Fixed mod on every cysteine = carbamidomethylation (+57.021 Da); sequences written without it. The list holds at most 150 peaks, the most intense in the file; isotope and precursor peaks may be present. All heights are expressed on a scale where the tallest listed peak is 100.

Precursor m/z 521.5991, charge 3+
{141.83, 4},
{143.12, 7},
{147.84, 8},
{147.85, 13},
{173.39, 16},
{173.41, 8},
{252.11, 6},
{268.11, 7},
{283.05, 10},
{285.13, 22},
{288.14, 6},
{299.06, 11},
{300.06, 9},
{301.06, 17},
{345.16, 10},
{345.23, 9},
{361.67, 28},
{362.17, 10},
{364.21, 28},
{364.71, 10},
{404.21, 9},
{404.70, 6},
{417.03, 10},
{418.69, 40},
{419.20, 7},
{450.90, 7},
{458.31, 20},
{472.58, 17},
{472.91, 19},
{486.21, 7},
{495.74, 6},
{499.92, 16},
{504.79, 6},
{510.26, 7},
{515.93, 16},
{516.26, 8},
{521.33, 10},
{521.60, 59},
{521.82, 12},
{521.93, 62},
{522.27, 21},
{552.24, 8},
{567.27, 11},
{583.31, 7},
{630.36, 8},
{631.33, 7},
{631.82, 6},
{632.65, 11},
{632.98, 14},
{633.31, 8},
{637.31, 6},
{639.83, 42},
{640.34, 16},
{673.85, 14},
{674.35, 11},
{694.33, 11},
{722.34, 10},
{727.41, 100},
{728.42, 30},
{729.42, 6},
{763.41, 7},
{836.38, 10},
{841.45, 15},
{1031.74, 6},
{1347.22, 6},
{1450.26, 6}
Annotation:
mz,ion
252.11,int HN
285.13,b2
345.23,y3
361.67,b6^2
362.17,b6^2 isotope
364.21,y7^2
364.71,y7^2 isotope
418.69,b7^2
419.20,b7^2 isotope
458.31,y4
472.58,y13^3
472.91,y13^3 isotope
486.21,b4
515.93,prec-NH3^3
516.26,prec-NH3^3 isotope
521.60,prec^3
521.93,prec^3 isotope
522.27,prec^3 2nd isotope
567.27,b5-H2O
630.36,y6
639.83,y12^2
640.34,y12^2 isotope
722.34,b6
727.41,y7
728.42,y7 isotope
729.42,y7 2nd isotope
836.38,b7
841.45,y8
Possible identities:
* FHNSVHNPGDIGIR (confidence 0.99)
Molecular formula: C68H103N23O20 | Monoisotopic mass: 1561.7750 Da | Error: +0.3 ppm | Backbone bonds with an ion: 8 of 13 | Taxon: Ferrimicrobium acidiphilum | Measured neutral mass: 1561.775 Da | Termini: one end was not made by the enzyme | Order not shown by the fragments: N3-S4, V5-H6, G9-D10, G12-R14

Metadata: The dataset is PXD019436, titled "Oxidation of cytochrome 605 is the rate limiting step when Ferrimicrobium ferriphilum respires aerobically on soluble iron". Taxonomy: Ferrimicrobium acidiphilum DSM 19497. Cleaved with trypsin. Note that the data were acquired on Orbitrap Fusion with HCD fragmentation.